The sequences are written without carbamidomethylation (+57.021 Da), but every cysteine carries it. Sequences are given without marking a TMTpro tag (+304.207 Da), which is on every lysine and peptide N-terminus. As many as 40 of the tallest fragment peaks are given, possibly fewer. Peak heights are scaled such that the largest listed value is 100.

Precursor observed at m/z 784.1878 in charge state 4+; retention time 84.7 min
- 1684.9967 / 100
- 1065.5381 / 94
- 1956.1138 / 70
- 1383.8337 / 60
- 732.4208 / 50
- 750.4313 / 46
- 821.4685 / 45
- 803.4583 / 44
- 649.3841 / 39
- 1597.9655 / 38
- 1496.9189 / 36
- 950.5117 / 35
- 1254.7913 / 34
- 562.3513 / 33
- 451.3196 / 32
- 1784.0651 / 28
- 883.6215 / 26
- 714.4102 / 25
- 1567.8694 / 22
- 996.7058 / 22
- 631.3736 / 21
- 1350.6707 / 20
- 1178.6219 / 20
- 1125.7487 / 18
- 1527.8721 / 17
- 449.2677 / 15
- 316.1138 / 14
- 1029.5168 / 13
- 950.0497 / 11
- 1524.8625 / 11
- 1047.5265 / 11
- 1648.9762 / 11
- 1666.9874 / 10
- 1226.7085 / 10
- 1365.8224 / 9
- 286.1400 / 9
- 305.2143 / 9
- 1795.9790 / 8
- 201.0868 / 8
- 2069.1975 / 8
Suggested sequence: GSLSTAEDLGDVSTLEEELKK
Confidence in the match: 99%
Calculated mass: 3132.7223 Da; Intensity explained: 90%; Backbone bonds with an ion: 19 of 20; Neutral mass: 3132.722 Da; Order taken from the database: G1-S2
Fragment matches: 451.3196 is y1; 883.6215 is y2; 996.7058 is y3; 1125.7487 is y4; 1254.7913 is y5; 1383.8337 is y6; 1496.9189 is y7; 1597.9655 is y8; 1684.9967 is y9; 1784.0651 is y10; 950.0497 is y11^2+; 1956.1138 is y12; 2069.1975 is y13; 449.2677 is b2; 562.3513 is b3; 649.3841 is b4; 750.4313 is b5; 821.4685 is b6; 950.5117 is b7; 1065.5381 is b8; 1178.6219 is b9; 1350.6707 is b11; 1365.8224 is y6-H2O; 1666.9874 is y9-H2O; 631.3736 is b4-H2O; 732.4208 is b5-H2O; 803.4583 is b6-H2O; 1047.5265 is b8-H2O; 201.0868 is AE internal; 286.1400 is DLG internal; 316.1138 is AED internal; 305.2143 is cleaved tag

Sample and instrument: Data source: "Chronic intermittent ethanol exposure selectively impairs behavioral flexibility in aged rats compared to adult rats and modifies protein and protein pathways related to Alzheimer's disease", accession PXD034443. Organism: Rattus norvegicus. Sample details: material: hippocampus; time: aged (70 weeks old at start); tmt mix: ethanol gavage and water gavage rats; fraction: 18. Proteins were cut into peptides with trypsin. Spectrometer: Q Exactive HF.